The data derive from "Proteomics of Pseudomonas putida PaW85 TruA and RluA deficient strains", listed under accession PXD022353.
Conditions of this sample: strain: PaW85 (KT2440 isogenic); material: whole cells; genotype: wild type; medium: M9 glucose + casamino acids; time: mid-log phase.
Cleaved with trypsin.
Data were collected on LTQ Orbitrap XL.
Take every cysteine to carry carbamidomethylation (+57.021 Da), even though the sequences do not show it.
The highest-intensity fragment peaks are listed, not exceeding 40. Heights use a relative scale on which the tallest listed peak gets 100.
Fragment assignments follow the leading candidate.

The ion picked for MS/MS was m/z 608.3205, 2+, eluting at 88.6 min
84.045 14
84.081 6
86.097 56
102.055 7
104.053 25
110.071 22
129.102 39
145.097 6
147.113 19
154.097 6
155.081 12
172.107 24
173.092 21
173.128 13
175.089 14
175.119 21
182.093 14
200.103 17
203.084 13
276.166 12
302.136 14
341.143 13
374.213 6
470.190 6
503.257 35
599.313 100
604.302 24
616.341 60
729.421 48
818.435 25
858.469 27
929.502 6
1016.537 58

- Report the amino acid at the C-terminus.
  Arginine (R).

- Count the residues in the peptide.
  It contains 11 residues.

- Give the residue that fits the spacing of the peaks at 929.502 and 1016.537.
  The separation is 87.035, consistent with serine (S) at residue mass 87.032.

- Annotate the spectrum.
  [(175.119, "y1"), (374.213, "y3"), (503.257, "y4"), (616.341, "y5"), (729.421, "y6"), (858.469, "y7"), (929.502, "y8"), (1016.537, "y9"), (200.103, "b2"), (182.093, "b2-H2O"), (341.143, "b4-NH3"), (470.190, "b5-NH3"), (172.107, "a2"), (599.313, "precursor-H2O²⁺"), (84.045, "imm(E-H2O)"), (86.097, "imm(L/I)"), (102.055, "imm(E)")]

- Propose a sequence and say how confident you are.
  QASAELLEQAR
Estimated confidence: near certain
Other candidates: nothing close

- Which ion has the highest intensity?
  m/z 599.313 = precursor-H2O²⁺; the whole peptide after loss of water.

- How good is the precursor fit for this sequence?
  The m/z calculates to 608.3200, so the error is +0.8 ppm.

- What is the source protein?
  Lipoprotein (PP_2462, Q88K30), residues 72 to 82.

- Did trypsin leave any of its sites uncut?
  No site was missed.